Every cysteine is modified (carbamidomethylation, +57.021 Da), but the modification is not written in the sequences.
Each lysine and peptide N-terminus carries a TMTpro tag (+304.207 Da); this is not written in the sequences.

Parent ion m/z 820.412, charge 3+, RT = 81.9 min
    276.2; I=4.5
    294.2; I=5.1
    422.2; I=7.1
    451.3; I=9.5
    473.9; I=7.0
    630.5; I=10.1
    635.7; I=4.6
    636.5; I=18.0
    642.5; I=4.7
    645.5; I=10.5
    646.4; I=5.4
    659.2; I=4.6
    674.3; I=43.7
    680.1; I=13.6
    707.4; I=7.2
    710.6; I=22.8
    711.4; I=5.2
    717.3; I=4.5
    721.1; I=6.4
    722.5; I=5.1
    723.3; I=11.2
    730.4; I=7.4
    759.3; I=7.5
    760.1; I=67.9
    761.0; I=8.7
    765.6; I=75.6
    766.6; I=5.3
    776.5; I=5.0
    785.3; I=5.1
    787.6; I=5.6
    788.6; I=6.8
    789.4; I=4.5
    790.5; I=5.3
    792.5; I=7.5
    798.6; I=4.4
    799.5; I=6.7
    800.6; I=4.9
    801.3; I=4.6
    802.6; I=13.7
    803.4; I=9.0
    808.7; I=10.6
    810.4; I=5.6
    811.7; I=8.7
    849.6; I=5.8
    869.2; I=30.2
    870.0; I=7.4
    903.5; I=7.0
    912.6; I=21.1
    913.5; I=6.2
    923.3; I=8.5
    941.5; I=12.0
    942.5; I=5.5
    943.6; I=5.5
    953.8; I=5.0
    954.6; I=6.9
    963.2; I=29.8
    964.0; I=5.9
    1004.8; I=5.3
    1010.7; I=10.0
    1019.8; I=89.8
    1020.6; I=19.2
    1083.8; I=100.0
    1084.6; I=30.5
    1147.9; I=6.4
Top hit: QRFPLGGDDEVMSSTLQQF [99%]
Mods: only the fixed ones | Theoretical neutral mass: 2458.2123 Da | Intensity explained: 49% | Cleavages seen: 8 of 18 | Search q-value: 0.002 | From protein: DCC-interacting protein 13-alpha (APPL1, Q9UKG1) | Protein positions: 71-89 | Peptide ends: one end was not made by the enzyme | Order not fixed by the main ion series: Q1-E10, Q18-F19
Interpreted peaks: y2-H2O at 276.2 | y2 at 294.2 | y3 at 422.2 | y5 at 636.5 | b10 2+ at 710.6 | y6 at 723.3 | b11 2+ at 760.1 | y7-H2O at 792.5 | y7 at 810.4 | b13 2+ at 869.2 | b14 2+ at 912.6 | y8 at 941.5 | y8 M+1 at 942.5 | b15 2+ at 963.2 | b16-H2O 2+ at 1010.7 | b16 2+ at 1019.8 | b17 2+ at 1083.8

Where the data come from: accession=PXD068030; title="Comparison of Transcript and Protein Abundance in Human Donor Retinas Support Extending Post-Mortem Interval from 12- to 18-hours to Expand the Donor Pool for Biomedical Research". The sample under study is from Homo sapiens. Recorded for this sample: material: retina (macular punch inferior to fovea); mixed in multiplex: post-mortem interval 12 h and 18 h, 7 donors; fraction: high pH fraction 23% acetonitrile. Proteins were subjected to digestion with trypsin. Setup: Orbitrap Eclipse, CID. Fragment masses are of low resolution, good to about 0.5 m/z.